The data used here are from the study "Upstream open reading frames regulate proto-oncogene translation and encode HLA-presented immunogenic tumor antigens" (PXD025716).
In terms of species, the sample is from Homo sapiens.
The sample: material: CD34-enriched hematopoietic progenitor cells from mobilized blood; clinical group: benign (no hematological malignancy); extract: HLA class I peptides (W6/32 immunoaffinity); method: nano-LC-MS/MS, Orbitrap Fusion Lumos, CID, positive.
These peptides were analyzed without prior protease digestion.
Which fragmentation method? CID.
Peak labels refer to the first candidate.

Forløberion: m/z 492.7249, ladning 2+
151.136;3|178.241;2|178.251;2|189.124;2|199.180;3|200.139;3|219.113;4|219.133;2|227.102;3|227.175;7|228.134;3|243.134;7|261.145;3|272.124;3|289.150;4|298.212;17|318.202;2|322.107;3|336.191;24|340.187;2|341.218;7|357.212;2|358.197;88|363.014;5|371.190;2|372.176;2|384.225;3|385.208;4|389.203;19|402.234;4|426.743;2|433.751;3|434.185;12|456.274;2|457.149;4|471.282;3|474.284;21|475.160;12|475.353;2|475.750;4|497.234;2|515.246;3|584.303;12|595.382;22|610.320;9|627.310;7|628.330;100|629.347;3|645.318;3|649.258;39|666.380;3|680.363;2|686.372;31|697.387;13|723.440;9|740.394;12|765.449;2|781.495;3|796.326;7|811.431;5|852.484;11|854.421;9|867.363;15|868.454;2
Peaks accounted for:
189.12 y2
336.19 y3
649.26 b6
796.33 b7
867.36 b8
Best candidate: SQNDGFFAV (very likely, 90%)
PTMs: none | Elemental formula: C44H61N11O15 | Explained intensity: 14% | Cleavages seen: 3 of 8 | Protein match: Unconventional myosin-Ib (MYO1B, O43795) | Measured neutral mass: 983.435 Da
Another precursor seems to contribute: ILNPEVVTV, 2+, precursor 492.29. Ions: y2 219.13, b2 227.18, y3 318.20, b3 341.22, b6 666.38, b7 765.45